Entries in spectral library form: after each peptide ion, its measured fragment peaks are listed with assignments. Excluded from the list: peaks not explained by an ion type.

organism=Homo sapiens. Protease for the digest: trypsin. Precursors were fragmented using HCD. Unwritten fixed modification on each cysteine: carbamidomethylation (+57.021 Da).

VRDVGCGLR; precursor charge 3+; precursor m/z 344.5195
133.043 50 Imm-C(cam)
158.093 16 y1-NH3
175.119 71 y1
186.106 13 b3++
218.060 9 internal-GC
239.150 13 b2-NH3
253.132 17 y4++
264.151 8 b5++
288.203 19 y2
328.198 9 y3-NH3
371.204 89 b3
428.226 12 internal-RDVG
442.278 14 a4
466.741 18 y8++
470.272 34 b4
488.229 15 y4-NH3
499.299 10 a5
505.255 84 y4
527.294 100 b5
562.277 54 y5
P(correct): 0.99

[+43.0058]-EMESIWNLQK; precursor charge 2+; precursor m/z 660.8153
102.055 28 Imm-E
104.053 23 Imm-M
129.102 12 y1-H2O
130.087 12 y1-NH3
145.061 27 a1
147.113 25 y1
173.056 100 b1
233.095 13 internal-ME-CO
243.080 7 internal-ME-H2O
258.143 11 y2-NH3
261.090 27 internal-ME
275.170 13 y2
304.096 23 b2
330.112 19 internal-MES-H2O
348.122 9 internal-MES
388.255 12 y3
433.137 14 b3
502.161 26 b4-H2O
502.298 28 y4
520.170 7 b4
615.244 10 b5-H2O
688.377 60 y5
801.460 17 y6
888.492 53 y7
1017.533 24 y8
1148.572 14 y9
P(correct): 0.99

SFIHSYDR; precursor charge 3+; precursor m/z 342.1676
110.072 44 Imm-H
120.081 45 Imm-F
175.120 31 y1
207.114 95 a2
223.156 9 internal-IH-CO
225.099 9 internal-HS
234.125 18 b4-H2O++
251.151 28 internal-IH
273.121 4 y2-NH3
290.147 5 y2
330.149 40 y5-H2O++
339.155 82 y5++
386.691 14 y6-H2O++
395.697 21 y6++
398.219 4 internal-FIH
453.212 12 y3
469.232 8 y7++
522.235 4 y4-H2O
540.244 100 y4
659.291 4 y5-H2O
677.305 35 y5
P(correct): 0.99